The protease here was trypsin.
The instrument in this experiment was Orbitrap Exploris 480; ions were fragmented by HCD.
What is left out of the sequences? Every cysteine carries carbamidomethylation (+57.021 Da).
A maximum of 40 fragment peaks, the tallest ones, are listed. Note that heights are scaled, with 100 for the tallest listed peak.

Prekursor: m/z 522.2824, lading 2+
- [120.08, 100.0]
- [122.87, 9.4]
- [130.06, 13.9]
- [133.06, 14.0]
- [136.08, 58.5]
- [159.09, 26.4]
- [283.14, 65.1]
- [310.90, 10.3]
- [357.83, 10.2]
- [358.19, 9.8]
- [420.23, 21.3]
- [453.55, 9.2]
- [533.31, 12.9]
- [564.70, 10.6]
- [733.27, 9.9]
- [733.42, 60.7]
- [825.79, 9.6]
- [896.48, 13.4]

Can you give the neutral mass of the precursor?
Taking the proton mass 1.00728 off the m/z and then multiplying by 2 gives 1042.550 Da.

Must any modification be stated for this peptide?
No modification to report.

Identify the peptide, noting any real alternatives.
1) FYSLLCLK - firm

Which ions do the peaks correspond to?
imm(F) (120.08), imm(Y) (136.08), a2 (283.14), y3 (420.23), y4 (533.31), y6 (733.42), y7 (896.48)

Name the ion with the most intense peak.
The peak at m/z 120.08 is assigned to imm(F), which represents the immonium ion of phenylalanine.